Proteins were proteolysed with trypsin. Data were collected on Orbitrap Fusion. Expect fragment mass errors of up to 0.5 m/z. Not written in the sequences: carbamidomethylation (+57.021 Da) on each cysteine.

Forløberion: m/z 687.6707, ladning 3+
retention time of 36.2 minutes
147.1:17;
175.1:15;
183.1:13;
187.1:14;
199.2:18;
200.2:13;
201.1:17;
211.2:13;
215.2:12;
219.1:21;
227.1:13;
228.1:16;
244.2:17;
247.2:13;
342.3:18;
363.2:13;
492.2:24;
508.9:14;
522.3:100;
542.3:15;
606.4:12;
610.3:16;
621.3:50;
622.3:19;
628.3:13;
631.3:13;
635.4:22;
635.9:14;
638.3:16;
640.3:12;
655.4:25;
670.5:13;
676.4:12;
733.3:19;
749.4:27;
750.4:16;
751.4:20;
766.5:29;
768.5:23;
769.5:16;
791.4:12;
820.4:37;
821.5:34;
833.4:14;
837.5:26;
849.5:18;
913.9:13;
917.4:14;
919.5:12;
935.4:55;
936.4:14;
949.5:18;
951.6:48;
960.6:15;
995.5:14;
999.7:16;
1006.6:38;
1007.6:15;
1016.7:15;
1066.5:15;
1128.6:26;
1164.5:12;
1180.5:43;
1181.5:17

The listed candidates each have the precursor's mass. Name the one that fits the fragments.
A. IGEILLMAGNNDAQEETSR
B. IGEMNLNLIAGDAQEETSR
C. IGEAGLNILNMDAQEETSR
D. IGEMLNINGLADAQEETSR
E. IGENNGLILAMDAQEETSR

C, namely IGEAGLNILNMDAQEETSR.

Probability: 99%
Peak annotations: 935.4 is y8 | 621.3 is y5 | 1180.5 is y10 | 820.4 is y7 | 749.4 is y6 | 655.4 is b7 | 492.2 is y4 | 768.5 is b8 | 751.4 is b8-NH3 | 622.3 is y5 M+1 | 244.2 is y2-H2O | 1181.5 is y10 M+1 | 750.4 is y6 M+1 | 638.3 is b7-NH3 or y11-H2O++ | 175.1 is y1 | 1066.5 is y9 | 995.5 is b10 | 936.4 is y8 M+1 | 917.4 is y8-H2O | 363.2 is y3